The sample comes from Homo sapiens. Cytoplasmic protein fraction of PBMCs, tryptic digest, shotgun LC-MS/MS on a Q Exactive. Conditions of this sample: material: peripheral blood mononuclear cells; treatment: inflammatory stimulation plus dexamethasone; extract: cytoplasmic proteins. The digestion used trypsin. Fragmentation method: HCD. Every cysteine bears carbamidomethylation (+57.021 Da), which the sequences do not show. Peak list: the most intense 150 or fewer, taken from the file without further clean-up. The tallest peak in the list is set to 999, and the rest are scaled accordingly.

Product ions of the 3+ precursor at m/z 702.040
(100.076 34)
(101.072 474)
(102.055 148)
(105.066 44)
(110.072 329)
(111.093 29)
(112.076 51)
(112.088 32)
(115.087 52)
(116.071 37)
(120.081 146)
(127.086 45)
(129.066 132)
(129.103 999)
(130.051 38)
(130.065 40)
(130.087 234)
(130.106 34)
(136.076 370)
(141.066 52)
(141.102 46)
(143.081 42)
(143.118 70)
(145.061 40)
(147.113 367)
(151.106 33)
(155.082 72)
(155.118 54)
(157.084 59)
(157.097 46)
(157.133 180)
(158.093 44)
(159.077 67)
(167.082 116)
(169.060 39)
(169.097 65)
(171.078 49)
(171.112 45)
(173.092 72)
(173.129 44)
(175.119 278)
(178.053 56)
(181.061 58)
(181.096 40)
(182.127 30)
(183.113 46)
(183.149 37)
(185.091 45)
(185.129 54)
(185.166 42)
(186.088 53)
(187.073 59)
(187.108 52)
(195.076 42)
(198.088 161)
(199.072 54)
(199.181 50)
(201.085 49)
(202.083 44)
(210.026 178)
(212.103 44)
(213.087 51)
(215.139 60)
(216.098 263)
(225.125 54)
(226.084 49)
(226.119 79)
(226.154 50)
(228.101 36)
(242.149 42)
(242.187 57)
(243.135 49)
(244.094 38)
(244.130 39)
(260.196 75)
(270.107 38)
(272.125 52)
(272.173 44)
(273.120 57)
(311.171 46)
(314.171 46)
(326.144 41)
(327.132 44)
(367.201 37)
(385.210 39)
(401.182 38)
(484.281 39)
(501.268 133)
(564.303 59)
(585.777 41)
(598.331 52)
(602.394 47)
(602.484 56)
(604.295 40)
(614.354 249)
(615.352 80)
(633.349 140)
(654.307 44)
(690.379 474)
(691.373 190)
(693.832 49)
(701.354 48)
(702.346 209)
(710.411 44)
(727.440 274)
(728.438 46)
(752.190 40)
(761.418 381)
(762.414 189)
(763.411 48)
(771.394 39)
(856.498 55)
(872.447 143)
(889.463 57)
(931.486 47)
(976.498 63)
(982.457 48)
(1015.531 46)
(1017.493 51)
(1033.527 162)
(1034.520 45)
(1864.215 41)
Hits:
1) KTAAELLQSQGSQAGGSQTLK selected as M+1 (90%)
Calculated mass: 2102.0968 Da; Intensity explained: 44%; Source protein: Septin-6 (SEPTIN6, Q14141)
Identified fragments:
129.103 → y1-H2O
690.379 → y7
101.072 → Imm-Q
761.418 → y8
147.113 → y1
727.440 → b7
614.354 → b6
130.087 → y1-NH3
1033.527 → y11
102.055 → Imm-E
872.447 → y9-NH3
633.349 → y6
501.268 → b5
615.352 → b6 M+1
226.119 → int TAA-H2O
260.196 → y2
976.498 → y10
564.303 → b11^2
889.463 → y9
273.120 → int SQG
242.187 → y2-H2O
186.088 → int AGG
272.125 → int AAE
728.438 → b7 M+1
1015.531 → y11-H2O
314.171 → int AEL
710.411 → b7-NH3
202.083 → int GGS
244.130 → int TAA
385.210 → int AAEL